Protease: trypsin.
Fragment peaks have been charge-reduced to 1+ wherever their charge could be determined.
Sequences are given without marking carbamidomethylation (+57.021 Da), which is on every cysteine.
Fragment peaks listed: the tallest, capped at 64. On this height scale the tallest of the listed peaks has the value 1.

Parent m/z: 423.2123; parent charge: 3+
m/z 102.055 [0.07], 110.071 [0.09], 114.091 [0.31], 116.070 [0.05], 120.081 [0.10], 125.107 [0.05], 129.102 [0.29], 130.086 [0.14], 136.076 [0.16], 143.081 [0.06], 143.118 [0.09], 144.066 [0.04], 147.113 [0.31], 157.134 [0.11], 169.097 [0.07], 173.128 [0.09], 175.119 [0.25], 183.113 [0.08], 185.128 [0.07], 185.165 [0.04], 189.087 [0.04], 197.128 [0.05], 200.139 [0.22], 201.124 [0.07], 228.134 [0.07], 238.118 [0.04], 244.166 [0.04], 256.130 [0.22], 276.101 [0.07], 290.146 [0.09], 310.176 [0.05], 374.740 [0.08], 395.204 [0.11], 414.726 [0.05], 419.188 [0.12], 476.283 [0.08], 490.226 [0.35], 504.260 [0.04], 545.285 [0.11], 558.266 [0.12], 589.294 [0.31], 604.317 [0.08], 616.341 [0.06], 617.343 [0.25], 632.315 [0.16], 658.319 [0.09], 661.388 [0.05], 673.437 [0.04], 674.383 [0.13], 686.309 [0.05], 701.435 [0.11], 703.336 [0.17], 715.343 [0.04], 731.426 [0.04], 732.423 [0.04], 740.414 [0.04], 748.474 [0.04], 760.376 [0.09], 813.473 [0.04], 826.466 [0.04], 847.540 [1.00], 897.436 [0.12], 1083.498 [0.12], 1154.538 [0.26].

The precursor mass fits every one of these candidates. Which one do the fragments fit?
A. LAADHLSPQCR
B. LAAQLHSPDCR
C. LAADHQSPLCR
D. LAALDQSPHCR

It is C, LAADHQSPLCR. Matched b and y ions: 6 for A, 4 for B, 8 for C and 4 for D.

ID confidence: confident
Peaks accounted for:
Imm-H 110.071
a2 157.134
y1 175.119
b2 185.128
y4 545.285
y5 632.315
y6 760.376
y7 897.436
y9 1083.498
y10 1154.538